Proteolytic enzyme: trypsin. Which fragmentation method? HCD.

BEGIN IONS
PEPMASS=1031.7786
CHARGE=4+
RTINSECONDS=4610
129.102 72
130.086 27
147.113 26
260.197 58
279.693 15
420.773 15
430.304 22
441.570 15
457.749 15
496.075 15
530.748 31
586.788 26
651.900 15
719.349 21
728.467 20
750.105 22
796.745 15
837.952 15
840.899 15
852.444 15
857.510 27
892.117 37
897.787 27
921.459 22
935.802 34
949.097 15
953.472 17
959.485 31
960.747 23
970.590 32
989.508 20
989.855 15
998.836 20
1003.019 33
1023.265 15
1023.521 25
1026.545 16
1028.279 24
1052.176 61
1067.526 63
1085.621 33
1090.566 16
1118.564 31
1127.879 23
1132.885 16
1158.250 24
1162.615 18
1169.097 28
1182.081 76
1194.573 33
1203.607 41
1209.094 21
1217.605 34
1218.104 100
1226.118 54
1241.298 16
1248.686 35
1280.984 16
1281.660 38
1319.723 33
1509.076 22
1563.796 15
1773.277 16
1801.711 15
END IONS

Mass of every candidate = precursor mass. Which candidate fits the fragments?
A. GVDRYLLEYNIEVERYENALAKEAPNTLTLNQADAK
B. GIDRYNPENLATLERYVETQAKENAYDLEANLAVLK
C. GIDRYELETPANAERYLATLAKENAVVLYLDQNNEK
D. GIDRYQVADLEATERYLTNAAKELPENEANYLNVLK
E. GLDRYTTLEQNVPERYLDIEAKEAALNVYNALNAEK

Candidate B.

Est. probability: 99%
Ions assigned: y1-H2O = 129.102, y1-NH3 = 130.086, y1 = 147.113, y2 = 260.197, y4 = 430.304, b10²⁺ = 586.788, b6 = 719.349, y7 = 728.467, y8 = 857.510, b23³⁺ = 897.787, b24³⁺ = 935.802, b16²⁺ = 953.472, b25³⁺ = 959.485, y9 = 970.590, b17²⁺ = 1003.019, b27³⁺ = 1052.176, b18²⁺ = 1067.526, y10 = 1085.621, b29³⁺ = 1132.885, b20²⁺ = 1182.081, b31³⁺ = 1194.573, b21-NH3²⁺ = 1209.094, b21²⁺ = 1217.605, y11 = 1248.686, b22²⁺ = 1281.660, y12 = 1319.723